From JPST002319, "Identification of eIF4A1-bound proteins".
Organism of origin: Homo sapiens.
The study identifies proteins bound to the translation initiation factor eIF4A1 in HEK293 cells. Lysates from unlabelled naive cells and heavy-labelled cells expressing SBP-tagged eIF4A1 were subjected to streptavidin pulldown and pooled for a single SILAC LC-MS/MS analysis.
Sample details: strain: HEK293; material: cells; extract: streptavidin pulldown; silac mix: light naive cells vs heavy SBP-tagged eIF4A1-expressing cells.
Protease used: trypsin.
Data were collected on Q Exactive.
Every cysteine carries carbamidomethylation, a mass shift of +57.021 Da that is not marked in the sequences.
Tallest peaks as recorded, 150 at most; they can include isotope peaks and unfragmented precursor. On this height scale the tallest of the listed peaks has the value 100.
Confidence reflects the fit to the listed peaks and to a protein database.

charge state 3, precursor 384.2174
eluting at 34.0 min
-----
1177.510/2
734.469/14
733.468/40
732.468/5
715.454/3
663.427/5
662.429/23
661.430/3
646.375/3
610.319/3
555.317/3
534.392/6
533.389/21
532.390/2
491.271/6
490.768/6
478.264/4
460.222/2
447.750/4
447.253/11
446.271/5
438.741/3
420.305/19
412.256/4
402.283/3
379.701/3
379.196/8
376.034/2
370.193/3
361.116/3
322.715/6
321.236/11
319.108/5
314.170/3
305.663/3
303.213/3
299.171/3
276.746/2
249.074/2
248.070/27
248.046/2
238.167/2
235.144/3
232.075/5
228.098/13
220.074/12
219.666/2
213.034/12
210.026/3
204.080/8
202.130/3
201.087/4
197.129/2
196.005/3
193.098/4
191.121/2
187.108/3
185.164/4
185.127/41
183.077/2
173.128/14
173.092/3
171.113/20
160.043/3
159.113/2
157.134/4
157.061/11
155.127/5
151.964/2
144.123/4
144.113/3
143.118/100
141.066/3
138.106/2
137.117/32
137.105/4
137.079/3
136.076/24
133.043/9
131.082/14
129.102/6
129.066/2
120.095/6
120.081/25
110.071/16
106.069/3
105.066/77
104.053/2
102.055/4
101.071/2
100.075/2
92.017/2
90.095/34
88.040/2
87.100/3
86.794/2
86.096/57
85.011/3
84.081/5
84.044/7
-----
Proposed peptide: AVSCAEIVK(+8.01)R(+10.01) (99%)
Modifications: a heavy SILAC label on K9 and a heavy SILAC label on R10
Monoisotopic mass: 1149.6295 Da
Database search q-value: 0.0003
Species: Homo sapiens
Stretches of unproven order: A1-V2
Labelled peaks: 84.044 (E-H2O immonium), 86.096 (L/I immonium), 87.100 (L/I immonium 13C), 102.055 (E immonium), 133.043 (C(cam) immonium), 143.118 (a2), 144.123 (a2 13C), 159.113 (int(VS-CO)), 171.113 (b2), 173.092 (int(AE-CO)), 183.077 (int(AE-H2O)), 185.127 (y1), 187.108 (int(VS)), 201.087 (int(AE)), 204.080 (int(CA-CO)), 220.074 (int(SC-CO)), 232.075 (int(CA)), 248.070 (int(SC)), 249.074 (int(SC) 13C), 314.170 (int(AEI)), 319.108 (int(SCA)), 321.236 (y2), 322.715 (y5-H2O 2+), 361.116 (int(CAE)), 420.305 (y3), 438.741 (y7-NH3 2+), 447.253 (y7 2+), 490.768 (y8 2+), 491.271 (y8 2+ 13C), 533.389 (y4), 534.392 (y4 13C), 662.429 (y5), 663.427 (y5 13C), 715.454 (y6-H2O), 733.468 (y6), 734.469 (y6 13C)